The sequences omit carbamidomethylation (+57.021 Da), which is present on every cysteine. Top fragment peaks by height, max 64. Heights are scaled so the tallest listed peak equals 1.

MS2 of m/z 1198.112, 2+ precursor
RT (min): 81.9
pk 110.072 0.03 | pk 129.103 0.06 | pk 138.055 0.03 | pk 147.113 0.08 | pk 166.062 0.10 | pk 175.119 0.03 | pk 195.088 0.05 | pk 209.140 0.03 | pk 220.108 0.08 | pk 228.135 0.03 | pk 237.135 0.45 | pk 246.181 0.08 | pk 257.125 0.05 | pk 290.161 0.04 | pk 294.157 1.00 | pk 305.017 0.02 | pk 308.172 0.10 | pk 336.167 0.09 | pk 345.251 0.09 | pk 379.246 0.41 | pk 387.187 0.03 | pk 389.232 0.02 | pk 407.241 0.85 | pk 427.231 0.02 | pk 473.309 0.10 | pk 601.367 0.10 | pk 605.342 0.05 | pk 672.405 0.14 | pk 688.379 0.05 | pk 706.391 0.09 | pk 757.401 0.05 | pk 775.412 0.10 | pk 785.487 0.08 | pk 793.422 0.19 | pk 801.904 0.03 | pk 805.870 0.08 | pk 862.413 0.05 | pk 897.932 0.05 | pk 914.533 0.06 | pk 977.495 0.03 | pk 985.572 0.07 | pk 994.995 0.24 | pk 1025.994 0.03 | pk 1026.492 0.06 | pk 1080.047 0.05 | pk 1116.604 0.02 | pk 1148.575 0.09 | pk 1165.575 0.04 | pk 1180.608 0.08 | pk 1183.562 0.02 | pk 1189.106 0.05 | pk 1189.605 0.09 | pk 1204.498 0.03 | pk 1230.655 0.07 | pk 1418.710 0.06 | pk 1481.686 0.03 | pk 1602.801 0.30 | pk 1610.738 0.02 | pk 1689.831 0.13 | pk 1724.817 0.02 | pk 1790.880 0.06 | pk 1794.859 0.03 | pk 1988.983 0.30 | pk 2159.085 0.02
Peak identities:
mz,ion
147.113,y1
246.181,y2
345.251,y3
473.309,y4
601.367,y5
672.405,y6
785.487,y7
914.533,y8
985.572,y9
1116.604,y10
1230.655,y11
1418.710,y13
1602.801,y15
801.904,y15++
1689.831,y16
1790.880,y17
1988.983,y19
994.995,y19++
2159.085,y21
1080.047,y21++
1148.575,y22++
237.135,b2
294.157,b3
407.241,b4
605.342,b6
706.391,b7
793.422,b8
1165.575,b12
1481.686,b15
1610.738,b16
805.870,b16++
862.413,b17++
1794.859,b18
897.932,b18++
1025.994,b20++
129.103,y1-H2O
389.232,b4-H2O
688.379,b7-H2O
775.412,b8-H2O
209.140,a2
379.246,a4
1189.106,precursor-H2O++
1189.605,precursor-NH3++
195.088,internal HG
228.135,internal QV
257.125,internal QQ
308.172,internal HGL
387.187,internal PTTS
427.231,internal AQQV
110.072,immonium H
1026.492,b20++ iso1
First choice: VHGLPTTSPSGMNMAELAQQVVK
Estimated probability: 99%
Modified residues: none | Molecular formula: C102H171N29O33S2 | Calculated mass: 2394.2036 Da | Share of listed intensity explained: 91% | Protein: Transcription factor EB (TFEB, P19484) | Precursor neutral mass: 2394.209 Da

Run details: In terms of species, the sample is from Homo sapiens. Sample conditions: material: bladder tissue; method: LC-MS/MS, Q Exactive HF. Digest: trypsin. The experiment used HCD for fragmentation.